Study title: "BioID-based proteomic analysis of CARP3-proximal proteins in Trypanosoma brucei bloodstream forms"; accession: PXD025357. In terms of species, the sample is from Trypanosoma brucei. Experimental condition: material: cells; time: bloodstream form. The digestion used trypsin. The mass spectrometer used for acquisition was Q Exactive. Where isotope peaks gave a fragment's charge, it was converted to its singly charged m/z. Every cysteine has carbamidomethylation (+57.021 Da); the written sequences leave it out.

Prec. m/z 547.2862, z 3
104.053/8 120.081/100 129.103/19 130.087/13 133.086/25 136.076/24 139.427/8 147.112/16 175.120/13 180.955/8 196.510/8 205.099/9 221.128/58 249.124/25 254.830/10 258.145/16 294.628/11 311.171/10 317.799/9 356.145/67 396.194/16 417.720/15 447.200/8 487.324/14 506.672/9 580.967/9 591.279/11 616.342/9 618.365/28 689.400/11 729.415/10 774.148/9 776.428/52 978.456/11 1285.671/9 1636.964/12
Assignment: TFFPEEISAMVLQK
Chance of being right: 99%
Molecular formula: C76H118N16O22S; Matched intensity: 64%; Bonds covered: 7 of 13; Source protein: Heat shock 70 kDa protein, putative (Tb07.29K4.620, Q57VR7); Residues the ladder does not order: T1-F2, P4-I7, V11-Q13
Fragment ions: {"104.053": "immonium M", "120.081": "immonium F", "129.103": "y(1)-H2O+", "130.087": "y(1)-NH3+", "147.112": "y(1)+", "221.128": "a(2)+", "249.124": "b(2)+", "258.145": "y(2)-NH3+", "356.145": "internal PEE", "396.194": "b(3)+", "487.324": "y(4)+", "618.365": "y(5)+", "689.400": "y(6)+", "776.428": "y(7)+"}